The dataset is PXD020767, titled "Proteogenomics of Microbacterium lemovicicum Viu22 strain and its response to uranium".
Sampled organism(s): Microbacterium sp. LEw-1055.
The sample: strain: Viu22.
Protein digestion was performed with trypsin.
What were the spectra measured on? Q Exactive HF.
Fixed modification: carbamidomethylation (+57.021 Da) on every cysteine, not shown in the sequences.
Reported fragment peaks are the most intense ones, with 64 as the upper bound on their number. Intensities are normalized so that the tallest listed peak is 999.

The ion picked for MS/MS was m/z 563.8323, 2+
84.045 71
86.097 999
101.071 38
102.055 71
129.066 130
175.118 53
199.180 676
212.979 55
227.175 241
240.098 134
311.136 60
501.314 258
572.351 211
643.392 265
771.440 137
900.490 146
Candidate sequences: {"LLEQAAGGVLR": 0.99}
Mods: none
Formula: C49H87N15O15
Calculated monoisotopic mass: 1125.6506 Da
Share of listed intensity explained: 93%
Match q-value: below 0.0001
Observed mass: 1125.650 Da
Order not shown by the fragments: G7-L10
Interpreted peaks: y1 175.118, y5 501.314, y6 572.351, y7 643.392, y8 771.440, y9 900.490, b2 227.175, a2 199.180, internal-AG 129.066, imm E-H2O 84.045, imm L/I 86.097, imm Q 101.071, imm E 102.055